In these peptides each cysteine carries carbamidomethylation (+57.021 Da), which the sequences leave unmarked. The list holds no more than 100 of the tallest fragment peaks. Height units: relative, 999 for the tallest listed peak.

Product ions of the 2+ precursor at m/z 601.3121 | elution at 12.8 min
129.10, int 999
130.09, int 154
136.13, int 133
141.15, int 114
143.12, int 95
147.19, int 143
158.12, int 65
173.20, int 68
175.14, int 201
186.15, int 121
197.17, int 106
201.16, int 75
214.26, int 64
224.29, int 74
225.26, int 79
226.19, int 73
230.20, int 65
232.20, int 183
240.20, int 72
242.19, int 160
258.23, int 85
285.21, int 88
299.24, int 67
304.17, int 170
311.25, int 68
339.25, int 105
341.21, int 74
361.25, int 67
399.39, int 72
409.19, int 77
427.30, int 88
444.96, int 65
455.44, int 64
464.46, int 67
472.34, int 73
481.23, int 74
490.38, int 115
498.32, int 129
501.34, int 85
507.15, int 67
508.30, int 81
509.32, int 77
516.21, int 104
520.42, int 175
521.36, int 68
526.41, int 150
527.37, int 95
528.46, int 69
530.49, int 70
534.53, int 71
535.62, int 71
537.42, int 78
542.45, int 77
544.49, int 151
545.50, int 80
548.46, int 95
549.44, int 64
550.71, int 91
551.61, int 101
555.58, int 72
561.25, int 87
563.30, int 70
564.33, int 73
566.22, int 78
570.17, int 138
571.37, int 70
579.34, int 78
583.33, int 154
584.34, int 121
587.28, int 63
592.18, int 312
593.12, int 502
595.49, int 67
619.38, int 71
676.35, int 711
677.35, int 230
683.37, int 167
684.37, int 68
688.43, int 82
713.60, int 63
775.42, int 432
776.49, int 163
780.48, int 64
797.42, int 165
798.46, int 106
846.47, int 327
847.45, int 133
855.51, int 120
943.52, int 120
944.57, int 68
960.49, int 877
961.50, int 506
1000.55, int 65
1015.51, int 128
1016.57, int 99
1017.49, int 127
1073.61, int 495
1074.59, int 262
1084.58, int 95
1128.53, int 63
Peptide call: KLNAVGEEEGR
Assignment confidence: 0.99
Formula: C49H84N16O19 | Monoisotopic mass: 1200.6099 Da | Mass error: -0.2 ppm | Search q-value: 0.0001 | Order not shown by the fragments: none
Fragment annotation: 960.49 is y9, 676.35 is y6, 961.50 is y9+i, 1073.61 is y10, 775.42 is y7, 846.47 is y8, 592.18 is p-H2O^2, 1074.59 is y10+i, 677.35 is y6+i, 175.14 is y1, 232.20 is y2, 776.49 is y7+i, 242.19 is b2, 583.33 is b6, 526.41 is b5, 847.45 is y8+i, 490.38 is y4, 339.25 is b3-NH3, 427.30 is b4, 508.30 is b5-H2O, 225.26 is b2-NH3, 537.42 is y10^2, 224.29 is b2-H2O, 399.39 is a4, 619.38 is y5, 361.25 is y3, 158.12 is y1-NH3

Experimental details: This one is from Exaiptasia diaphana. Sample conditions: material: host tissue fraction (symbionts removed). Proteolysis: trypsin. Instrument used: Orbitrap Fusion Lumos. Fragmentation used: HCD. Fragments were measured at unit resolution, so match them within 0.5 m/z.